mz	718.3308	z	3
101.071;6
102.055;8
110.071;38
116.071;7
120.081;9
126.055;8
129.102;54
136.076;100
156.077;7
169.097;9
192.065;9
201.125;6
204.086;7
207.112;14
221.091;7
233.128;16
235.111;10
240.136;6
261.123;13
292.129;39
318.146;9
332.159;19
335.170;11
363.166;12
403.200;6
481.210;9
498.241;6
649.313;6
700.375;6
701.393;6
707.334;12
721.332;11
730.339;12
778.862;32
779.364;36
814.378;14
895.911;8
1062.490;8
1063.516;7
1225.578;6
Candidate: AGYAYAPYAYGGPKYYGSHP, 90%
Mods: none | Molecular formula: C104H133N23O28 | Theoretical neutral mass: 2151.9690 Da | Precursor error: +0.7 ppm | From protein: Cuticle protein 12.5-like (LOC103520723, A0A3Q0JK44) | Location: 140-159 | Neutral mass: 2151.971 Da
Ions assigned: y1 116.071 | y10 1062.490 | y11 1225.578 | y13²⁺ 730.339 | y14²⁺ 778.862 | y15²⁺ 814.378 | y16²⁺ 895.911 | b3 292.129 | b4 363.166 | y13-H2O²⁺ 721.332 | b14-NH3²⁺ 707.334 | a2 101.071 | a4 335.170 | int. AP 169.097 | int. GY 221.091 | int. PY-CO 233.128 | int. PY 261.123 | int. YAP 332.159 | int. AYAP 403.200 | imm(H) 110.071 | imm(Y) 136.076 | y14²⁺ 13C 779.364

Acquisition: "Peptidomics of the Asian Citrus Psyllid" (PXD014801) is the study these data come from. Derived from Diaphorina citri. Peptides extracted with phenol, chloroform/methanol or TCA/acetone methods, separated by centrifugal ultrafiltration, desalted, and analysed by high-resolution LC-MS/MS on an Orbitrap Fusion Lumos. Measurement was carried out with no protease digestion. Tandem mass spectra were obtained on Orbitrap Fusion Lumos.